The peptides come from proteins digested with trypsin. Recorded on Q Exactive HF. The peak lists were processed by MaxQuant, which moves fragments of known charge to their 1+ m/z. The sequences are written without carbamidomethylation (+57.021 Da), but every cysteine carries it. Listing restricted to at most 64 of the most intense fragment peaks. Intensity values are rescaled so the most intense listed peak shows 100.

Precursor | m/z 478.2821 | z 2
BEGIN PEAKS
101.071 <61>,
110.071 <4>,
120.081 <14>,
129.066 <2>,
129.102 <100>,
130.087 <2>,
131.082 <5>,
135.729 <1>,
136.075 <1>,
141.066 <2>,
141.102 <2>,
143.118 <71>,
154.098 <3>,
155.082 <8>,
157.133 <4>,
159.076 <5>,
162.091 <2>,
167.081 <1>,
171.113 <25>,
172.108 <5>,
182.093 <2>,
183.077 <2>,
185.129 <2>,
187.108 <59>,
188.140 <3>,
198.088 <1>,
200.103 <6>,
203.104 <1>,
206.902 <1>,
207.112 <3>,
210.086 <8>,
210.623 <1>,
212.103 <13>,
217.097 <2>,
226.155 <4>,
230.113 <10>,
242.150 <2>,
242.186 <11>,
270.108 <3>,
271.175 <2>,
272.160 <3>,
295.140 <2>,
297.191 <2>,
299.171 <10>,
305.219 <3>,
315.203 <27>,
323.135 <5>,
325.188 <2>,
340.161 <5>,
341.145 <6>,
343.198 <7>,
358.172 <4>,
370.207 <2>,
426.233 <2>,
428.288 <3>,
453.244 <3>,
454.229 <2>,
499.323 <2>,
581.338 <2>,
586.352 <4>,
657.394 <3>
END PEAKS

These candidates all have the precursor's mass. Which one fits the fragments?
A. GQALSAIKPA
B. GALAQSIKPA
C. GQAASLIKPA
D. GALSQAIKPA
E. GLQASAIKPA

Candidate E, GLQASAIKPA.

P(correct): 99%
Labelled peaks:
143.118	a2
101.071	imm(Q)
187.108	y2
315.203	y3
171.113	b2
212.103	ASA-H2O internal
299.171	b3
230.113	ASA internal
343.198	ASAI internal
358.172	QASA internal
586.352	y6
272.160	SAI internal
657.394	y7
428.288	y4
297.191	y3-H2O
499.323	y5
271.175	a3
370.207	b4